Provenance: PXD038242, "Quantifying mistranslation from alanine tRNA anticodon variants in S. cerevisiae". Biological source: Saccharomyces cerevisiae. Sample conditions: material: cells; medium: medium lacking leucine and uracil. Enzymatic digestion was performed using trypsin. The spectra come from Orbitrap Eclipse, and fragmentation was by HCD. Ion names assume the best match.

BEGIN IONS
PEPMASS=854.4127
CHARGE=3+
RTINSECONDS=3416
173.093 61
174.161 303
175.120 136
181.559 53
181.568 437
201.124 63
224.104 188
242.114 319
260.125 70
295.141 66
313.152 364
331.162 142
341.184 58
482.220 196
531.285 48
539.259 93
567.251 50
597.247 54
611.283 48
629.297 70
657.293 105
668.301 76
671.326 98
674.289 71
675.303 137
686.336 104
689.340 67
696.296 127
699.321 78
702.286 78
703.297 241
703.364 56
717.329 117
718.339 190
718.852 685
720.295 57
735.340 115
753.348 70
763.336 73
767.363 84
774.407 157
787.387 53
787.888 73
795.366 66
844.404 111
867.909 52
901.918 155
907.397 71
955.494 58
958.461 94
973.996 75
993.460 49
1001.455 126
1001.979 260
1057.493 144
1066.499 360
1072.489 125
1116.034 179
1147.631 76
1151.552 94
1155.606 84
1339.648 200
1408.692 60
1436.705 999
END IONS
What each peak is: internal TA = 173.093; y1 = 175.120; internal SL = 201.124; b3-H2O = 242.114; b3 = 260.125; b4-H2O = 313.152; b4 = 331.162; y3 = 482.220; y4 = 597.247; y11^2+ = 718.852; y12^2+ = 787.387; y12^2+ 13C = 787.888; y13^2+ = 844.404; y14^2+ = 901.918; y15^2+ = 958.461; b18-H2O^2+ = 973.996; y16-NH3^2+ = 993.460; y7 = 1001.455; y16^2+ = 1001.979; y17-H2O^2+ = 1057.493; y17^2+ = 1066.499; y8 = 1072.489; y18^2+ = 1116.034; y19^2+ = 1151.552; y10 = 1339.648; y11 = 1436.705
Putative peptide: ASTAVESLDNHPPK(+42.01)ASFK(+42.01)DFC(+57.02)R (0.80); else anything else (0.20)
Observed mass: 2560.216 Da